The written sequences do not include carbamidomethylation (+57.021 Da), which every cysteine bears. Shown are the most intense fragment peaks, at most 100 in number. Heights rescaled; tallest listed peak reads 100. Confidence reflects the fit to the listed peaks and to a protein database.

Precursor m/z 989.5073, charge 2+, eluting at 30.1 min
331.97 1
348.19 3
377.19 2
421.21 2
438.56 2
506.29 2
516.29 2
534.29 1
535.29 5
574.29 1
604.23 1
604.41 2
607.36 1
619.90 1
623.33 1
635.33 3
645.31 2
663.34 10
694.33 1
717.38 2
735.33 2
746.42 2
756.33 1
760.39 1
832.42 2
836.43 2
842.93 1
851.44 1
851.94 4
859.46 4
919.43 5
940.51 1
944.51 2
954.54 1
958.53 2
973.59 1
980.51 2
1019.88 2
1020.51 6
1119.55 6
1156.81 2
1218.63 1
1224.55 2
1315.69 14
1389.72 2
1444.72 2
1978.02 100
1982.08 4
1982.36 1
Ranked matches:
* YLASVEPVVTSDQLAETR [near certain]
PTMs: none
Molecular formula: C86H140N22O31
Precursor mass error: -2.7 ppm
Share of listed intensity explained: 77%
Cleavages seen: 11 of 17
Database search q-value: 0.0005
Precursor neutral mass: 1977.000 Da
Order taken from the database: Y1-L2, S4-V5, L14-R18
Ions assigned: precursor 1978.02, y12 1315.69, b6 663.34, y9 1020.51, y10 1119.55, y8 919.43, b8 859.46, b3 348.19, b5-H2O 516.29, y13 1444.72, b9 958.53, b13 1389.72, y6 717.38, y7 832.42, b6-H2O 645.31, precursor-H2O²⁺ 980.51, b9-H2O 940.51, y11 1218.63, y16-NH3²⁺ 842.93, y16²⁺ 851.44, b5 534.29, b7 760.39

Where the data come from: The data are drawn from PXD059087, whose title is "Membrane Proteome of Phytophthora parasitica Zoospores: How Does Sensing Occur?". The sample material stems from Phytophthora nicotianae. Experimental condition: material: zoospore cell body membrane fraction; time: zoospore stage; medium: V8 liquid medium, then 2% water agar for 7 days, zoospores released in water; extract: membrane-enriched (Mem-PER), SDS-PAGE gel band in-gel tryptic digest. Digestion enzyme: trypsin. The instrument used was timsTOF Pro.